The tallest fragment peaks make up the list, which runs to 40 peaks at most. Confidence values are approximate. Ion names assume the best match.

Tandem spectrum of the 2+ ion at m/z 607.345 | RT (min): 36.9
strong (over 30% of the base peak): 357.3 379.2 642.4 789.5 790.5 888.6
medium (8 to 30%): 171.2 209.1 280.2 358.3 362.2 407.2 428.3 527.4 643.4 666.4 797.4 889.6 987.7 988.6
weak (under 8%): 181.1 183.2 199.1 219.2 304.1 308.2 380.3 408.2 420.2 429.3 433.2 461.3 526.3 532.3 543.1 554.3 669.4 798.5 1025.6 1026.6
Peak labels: a2 (199.1), b2-H2O (209.1), b3-H2O (308.2), y3 (357.3), y3 iso1 (358.3), b4-H2O (407.2), y4 (428.3), y4 iso1 (429.3), y5 (527.4), y10 2+ (543.1), b5-H2O (554.3), y6 (642.4), y6 iso1 (643.4), b6-H2O (669.4), y7 (789.5), y7 iso1 (790.5), y8 (888.6), y8 iso1 (889.6), y9 (987.7), y9 iso1 (988.6)
Likeliest peptide: EPVVFDVAPLK 50%; alternatively EPVVFDVAPIK 50%

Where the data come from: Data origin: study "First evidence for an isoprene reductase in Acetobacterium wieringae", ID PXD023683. Experimental condition: organism: enrichment culture (Acetobacterium wieringae and Comamonas sp.); material: cells; medium: H2/bicarbonate minimal medium; treatment: isoprene; time: 10 days. Proteins were proteolysed with trypsin. The fragmentation method was HCD, and the measurements were made on Orbitrap Fusion Lumos. Fragments were measured at unit resolution, so match them within 0.5 m/z.